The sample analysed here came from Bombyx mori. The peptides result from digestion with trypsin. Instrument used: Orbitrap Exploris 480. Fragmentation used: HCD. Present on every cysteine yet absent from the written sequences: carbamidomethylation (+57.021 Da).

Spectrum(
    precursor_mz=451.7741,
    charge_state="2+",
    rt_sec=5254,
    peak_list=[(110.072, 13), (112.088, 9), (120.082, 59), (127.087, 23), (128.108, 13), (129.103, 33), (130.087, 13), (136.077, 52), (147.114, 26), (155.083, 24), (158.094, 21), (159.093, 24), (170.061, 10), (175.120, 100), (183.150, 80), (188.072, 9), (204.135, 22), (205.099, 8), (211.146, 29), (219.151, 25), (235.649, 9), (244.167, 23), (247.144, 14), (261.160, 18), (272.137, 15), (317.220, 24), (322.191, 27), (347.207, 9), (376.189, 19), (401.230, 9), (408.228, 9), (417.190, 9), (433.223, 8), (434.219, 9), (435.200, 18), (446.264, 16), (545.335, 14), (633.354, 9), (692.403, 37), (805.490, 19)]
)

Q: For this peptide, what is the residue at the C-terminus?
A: K, that is, lysine.

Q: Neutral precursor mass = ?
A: It comes to 901.534 Da, via (m/z − 1.00728) × 2.

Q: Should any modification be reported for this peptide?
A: No.

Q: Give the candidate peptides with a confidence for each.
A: PLFVELGK
Conf.: confident

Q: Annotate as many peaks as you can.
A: 120.082 -> imm. F; 129.103 -> y(1)-H2O; 130.087 -> y(1)-NH3; 147.114 -> y(1); 183.150 -> a(2); 204.135 -> y(2); 211.146 -> b(2); 317.220 -> y(3); 376.189 -> internal FVE; 446.264 -> y(4); 545.335 -> y(5); 692.403 -> y(6); 805.490 -> y(7)

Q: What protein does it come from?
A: Probable enoyl-CoA hydratase, mitochondrial (101745599, A0A8R2QYV5), residues 70 to 77 (other genes whose proteins hold it: 2).

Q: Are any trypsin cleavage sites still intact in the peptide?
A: The peptide contains none.

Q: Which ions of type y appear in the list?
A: y1, y2, y3, y4, y5, y6 and y7.